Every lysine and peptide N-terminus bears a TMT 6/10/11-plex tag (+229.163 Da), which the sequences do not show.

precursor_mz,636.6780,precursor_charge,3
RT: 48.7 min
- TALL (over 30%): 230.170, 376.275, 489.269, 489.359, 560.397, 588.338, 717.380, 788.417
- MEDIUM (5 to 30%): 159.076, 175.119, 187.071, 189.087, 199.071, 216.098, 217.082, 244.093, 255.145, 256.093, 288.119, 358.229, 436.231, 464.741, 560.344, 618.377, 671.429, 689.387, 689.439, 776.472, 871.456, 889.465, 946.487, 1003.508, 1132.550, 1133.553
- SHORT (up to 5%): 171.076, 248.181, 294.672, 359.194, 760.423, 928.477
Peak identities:
m/z 376.275: y1
m/z 489.359: y2
m/z 717.380: b4
m/z 560.397: y3
m/z 588.338: b3
m/z 788.417: b5
m/z 230.170: tag ion
m/z 489.269: b2
m/z 776.472: y5
m/z 358.229: b1
m/z 889.465: b6
m/z 689.439: y4
m/z 217.082: ES internal
m/z 1003.508: b8
m/z 199.071: ES-H2O internal
m/z 946.487: b7
m/z 187.071: GE internal
m/z 244.093: GGE internal
m/z 1133.553: b9 isotope
m/z 689.387: a4
m/z 1132.550: b9
m/z 216.098: TGG internal
m/z 189.087: ES-CO internal
m/z 560.344: a3
m/z 288.119: SEA internal
m/z 871.456: b6-H2O
m/z 671.429: y4-H2O
m/z 159.076: TG internal
m/z 760.423: a5
m/z 928.477: b7-H2O
Peptide: QMVEATGGESEALK
Posterior probability: 99%
Modifications: only the fixed ones; Elemental formula: C75[13C]8H140N18[15N]2O28S; Precursor neutral mass: 1907.012 Da; Residues the ladder does not order: none

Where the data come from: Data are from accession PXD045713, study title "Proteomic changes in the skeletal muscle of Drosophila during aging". The sample was taken from Drosophila melanogaster. Sample conditions: run type: fraction series; strain: w1118; material: thorax (skeletal muscle), male; mixed conditions: age 1 week and 8 weeks; fraction: 7. Proteins were subjected to digestion with trypsin. How were the spectra acquired? On Orbitrap Fusion, using HCD.